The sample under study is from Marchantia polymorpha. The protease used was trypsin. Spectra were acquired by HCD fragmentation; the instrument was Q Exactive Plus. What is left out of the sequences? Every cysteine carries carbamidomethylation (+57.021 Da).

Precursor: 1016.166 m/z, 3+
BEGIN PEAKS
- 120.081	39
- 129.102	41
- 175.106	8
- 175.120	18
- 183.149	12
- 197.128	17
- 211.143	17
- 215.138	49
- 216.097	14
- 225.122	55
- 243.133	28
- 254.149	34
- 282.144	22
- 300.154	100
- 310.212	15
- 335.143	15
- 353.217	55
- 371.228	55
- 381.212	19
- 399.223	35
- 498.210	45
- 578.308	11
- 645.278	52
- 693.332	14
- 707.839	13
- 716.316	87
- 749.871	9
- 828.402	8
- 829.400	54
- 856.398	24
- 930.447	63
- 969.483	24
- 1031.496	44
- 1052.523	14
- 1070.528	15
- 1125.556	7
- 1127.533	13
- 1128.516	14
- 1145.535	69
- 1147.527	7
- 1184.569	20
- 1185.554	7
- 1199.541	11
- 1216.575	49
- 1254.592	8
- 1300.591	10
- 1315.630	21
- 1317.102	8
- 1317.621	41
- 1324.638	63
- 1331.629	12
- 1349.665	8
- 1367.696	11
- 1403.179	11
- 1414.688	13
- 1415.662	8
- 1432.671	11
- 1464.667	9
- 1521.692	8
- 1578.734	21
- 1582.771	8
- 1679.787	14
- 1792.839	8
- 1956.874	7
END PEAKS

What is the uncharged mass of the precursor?
In daltons, 3045.476, from (m/z − 1.00728) × 3.

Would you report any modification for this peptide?
Modifications to report: none.

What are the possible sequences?
ELGVPIVMHDYLTGGFTANTTLAFYCR 0.99

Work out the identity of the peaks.
175.120 → y1
498.210 → y3
645.278 → y4
716.316 → y5
829.400 → y6
930.447 → y7
1031.496 → y8
1145.535 → y9
1216.575 → y10
1317.621 → y11
1578.734 → y14
1679.787 → y15
1324.638 → y23^2
243.133 → b2
300.154 → b3
399.223 → b4
1367.696 → b12
1582.771 → b15
1127.533 → y9-H2O
1128.516 → y9-NH3
1199.541 → y10-NH3
1300.591 → y11-NH3
1315.630 → y23-H2O^2
225.122 → b2-H2O
282.144 → b3-H2O
381.212 → b4-H2O
215.138 → a2
371.228 → a4
183.149 → internal-PI-CO
197.128 → internal-VP
211.143 → internal-PI
216.097 → internal-NT
254.149 → internal-GVP
310.212 → internal-VPI
578.308 → internal-PIVMH
693.332 → internal-PIVMHD
120.081 → imm(F)